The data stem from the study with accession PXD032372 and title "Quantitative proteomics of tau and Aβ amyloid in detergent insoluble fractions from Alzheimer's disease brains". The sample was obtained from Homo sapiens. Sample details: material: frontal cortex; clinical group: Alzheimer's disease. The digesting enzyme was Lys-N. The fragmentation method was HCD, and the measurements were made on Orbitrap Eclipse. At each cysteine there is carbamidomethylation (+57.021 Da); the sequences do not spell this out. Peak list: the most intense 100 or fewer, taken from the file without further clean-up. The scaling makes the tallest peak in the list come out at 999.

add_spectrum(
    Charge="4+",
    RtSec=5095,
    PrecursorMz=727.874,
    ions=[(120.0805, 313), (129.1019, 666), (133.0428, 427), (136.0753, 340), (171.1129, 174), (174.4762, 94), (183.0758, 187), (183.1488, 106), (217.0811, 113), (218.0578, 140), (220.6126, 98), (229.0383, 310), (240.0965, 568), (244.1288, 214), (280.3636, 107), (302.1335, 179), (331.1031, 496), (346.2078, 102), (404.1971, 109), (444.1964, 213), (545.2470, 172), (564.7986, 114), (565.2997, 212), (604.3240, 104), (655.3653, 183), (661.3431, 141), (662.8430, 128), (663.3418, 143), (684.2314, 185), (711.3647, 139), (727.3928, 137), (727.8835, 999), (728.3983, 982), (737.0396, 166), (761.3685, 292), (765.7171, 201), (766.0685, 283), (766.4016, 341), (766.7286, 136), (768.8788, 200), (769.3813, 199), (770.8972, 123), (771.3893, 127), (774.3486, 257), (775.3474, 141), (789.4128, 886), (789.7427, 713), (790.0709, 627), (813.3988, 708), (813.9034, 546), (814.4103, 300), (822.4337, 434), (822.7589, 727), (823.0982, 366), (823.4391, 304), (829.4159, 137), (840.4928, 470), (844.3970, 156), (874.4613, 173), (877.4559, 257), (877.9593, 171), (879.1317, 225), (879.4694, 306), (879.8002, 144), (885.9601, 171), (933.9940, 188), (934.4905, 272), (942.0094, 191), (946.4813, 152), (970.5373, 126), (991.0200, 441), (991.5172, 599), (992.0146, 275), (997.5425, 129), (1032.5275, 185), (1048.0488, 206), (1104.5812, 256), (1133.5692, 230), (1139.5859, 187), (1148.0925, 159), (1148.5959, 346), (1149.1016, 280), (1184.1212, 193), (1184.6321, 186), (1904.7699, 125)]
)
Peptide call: [Acetyl]-ACGLVASNLNLKPGECLRVRGEVAPDA
Reliability: 90%
Elemental formula: C122H206N38O40S2
Monoisotopic mass: 2907.4695 Da
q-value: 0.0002
Protein: Galectin-1 (LGALS1, P09382)
Location: 2-28
Species: Homo sapiens
Peaks accounted for: {"302.1335": "y3", "813.3988": "y15^2", "877.4559": "y16^2", "933.9940": "y17^2", "991.0200": "y18^2", "1104.5812": "y20^2", "1148.0925": "y21^2", "765.7171": "y21^3", "789.4128": "y22^3", "822.4337": "y23^3", "879.1317": "y25^3", "331.1031": "b3", "444.1964": "b4", "1048.0488": "b19^2", "662.8430": "y12-H2O^2", "663.3418": "y12-NH3^2", "1139.5859": "y21-NH3^2", "133.0428": "immonium C(cam)", "789.7427": "y22^3+i", "790.0709": "y22^3+2i", "813.9034": "y15^2+i", "814.4103": "y15^2+2i", "877.9593": "y16^2+i", "879.4694": "y25^3+i", "879.8002": "y25^3+2i", "934.4905": "y17^2+i", "991.5172": "y18^2+i", "992.0146": "y18^2+2i", "1148.5959": "y21^2+i", "1149.1016": "y21^2+2i"}